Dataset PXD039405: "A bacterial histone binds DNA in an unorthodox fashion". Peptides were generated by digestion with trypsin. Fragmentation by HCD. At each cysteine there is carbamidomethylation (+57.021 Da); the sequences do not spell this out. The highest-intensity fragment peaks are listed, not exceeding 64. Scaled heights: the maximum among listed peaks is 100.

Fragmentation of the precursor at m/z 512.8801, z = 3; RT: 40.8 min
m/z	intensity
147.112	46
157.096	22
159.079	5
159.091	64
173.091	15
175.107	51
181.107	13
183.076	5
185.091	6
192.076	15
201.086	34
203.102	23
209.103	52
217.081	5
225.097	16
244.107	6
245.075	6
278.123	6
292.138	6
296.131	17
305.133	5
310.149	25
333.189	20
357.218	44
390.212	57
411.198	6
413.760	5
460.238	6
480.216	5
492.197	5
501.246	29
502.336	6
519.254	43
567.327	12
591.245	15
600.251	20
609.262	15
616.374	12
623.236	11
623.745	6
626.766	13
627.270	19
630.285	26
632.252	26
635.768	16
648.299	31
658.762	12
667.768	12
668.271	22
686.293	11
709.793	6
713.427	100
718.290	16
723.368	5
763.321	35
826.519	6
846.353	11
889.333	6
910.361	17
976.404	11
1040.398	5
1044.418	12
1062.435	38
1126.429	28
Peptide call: TTAHSEM[+15.9949]DEEGWK [0.99]
Modified residues: oxidation on M7
Elemental formula: C63H93N17O26S
Calculated monoisotopic mass: 1535.6198 Da
Mass error: -0.9 ppm
Protein match: McpB (mcpB, Q6URI6)
Protein positions: 635-647
Measured neutral mass: 1535.618 Da
Stretches of unproven order: S5-E6
Identified fragments:
159.091: imm(W)
390.212: y3
209.103: int(AH)
175.107: a2
147.112: y1
519.254: y4
1062.435: y9-CH4SO
763.321: y6
648.299: y5
501.246: y4-H2O
1126.429: y9
630.285: y5-H2O
632.252: y10^2
310.149: int(TAH)
203.102: b2
600.251: y10-CH4SO^2
333.189: y2
627.270: b6
910.361: y7
635.768: y11-CH4SO^2
718.290: y12^2
225.097: int(HS)
173.091: int(TA)
609.262: b6-H2O
181.107: int(AH-CO)
658.762: y11-H2O^2
667.768: y11^2
623.236: y10-H2O^2
686.293: y12-CH4SO^2
292.138: int(TAH-H2O)
245.075: int(DE)
889.333: b8
411.198: b4
185.091: b2-H2O
244.107: int(GW)
305.133: b6-H2O^2
480.216: b5-H2O
217.081: int(SE)